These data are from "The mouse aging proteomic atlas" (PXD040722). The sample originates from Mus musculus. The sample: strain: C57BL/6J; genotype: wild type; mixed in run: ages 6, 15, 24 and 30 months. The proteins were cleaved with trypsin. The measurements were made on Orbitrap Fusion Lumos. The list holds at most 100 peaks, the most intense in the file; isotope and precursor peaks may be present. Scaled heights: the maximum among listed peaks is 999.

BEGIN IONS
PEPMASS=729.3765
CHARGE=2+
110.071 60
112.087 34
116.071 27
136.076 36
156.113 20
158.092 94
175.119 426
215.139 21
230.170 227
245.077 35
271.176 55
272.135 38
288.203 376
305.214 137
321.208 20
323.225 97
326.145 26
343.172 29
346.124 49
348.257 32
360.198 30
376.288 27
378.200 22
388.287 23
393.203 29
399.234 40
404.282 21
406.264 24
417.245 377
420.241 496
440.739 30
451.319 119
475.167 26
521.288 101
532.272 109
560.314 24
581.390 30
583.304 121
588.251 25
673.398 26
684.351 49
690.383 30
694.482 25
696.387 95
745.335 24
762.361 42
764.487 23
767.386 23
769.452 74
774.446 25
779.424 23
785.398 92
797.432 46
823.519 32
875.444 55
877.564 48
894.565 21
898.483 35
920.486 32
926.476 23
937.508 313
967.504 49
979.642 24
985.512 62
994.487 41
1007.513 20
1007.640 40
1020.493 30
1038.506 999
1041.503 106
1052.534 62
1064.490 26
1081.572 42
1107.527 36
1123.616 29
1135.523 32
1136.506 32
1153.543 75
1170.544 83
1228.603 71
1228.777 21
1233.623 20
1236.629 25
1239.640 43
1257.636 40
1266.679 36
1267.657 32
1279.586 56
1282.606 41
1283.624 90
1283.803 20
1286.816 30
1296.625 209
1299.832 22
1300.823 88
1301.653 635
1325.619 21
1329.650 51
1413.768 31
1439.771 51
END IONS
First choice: (+304.21)-N(+0.98)YITEDELR
Certainty: very high
Error: +1.0 ppm; Backbone bonds with an ion: 8 of 8; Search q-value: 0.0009; Protein: Alpha-actinin-1 (Actn1, Q7TPR4); Location: 841-849
Ions assigned: y(1) at 175.119; y(2) at 288.203; y(3) at 417.245; y(4) at 532.272; y(6) at 762.361; y(7) at 875.444; y(8) at 1038.506; b(1) at 420.241; b(2) at 583.304; b(3) at 696.387; b(4) at 797.432; b(5) at 926.476; b(6) at 1041.503; b(7) at 1170.544; b(8) at 1283.624; y(1)-NH3 at 158.092; y(2)-NH3 at 271.176; y(3)-H2O at 399.234; y(6)-NH3 at 745.335; y(8)-H2O at 1020.493; b(4)-H2O at 779.424; a(5) at 898.483; internal-IT at 215.139; internal-ED at 245.077; internal-TED at 346.124; internal-YIT at 378.200; internal-TEDE at 475.167; imm. R-NH3 at 112.087; imm. Y at 136.076; whole tag at 305.214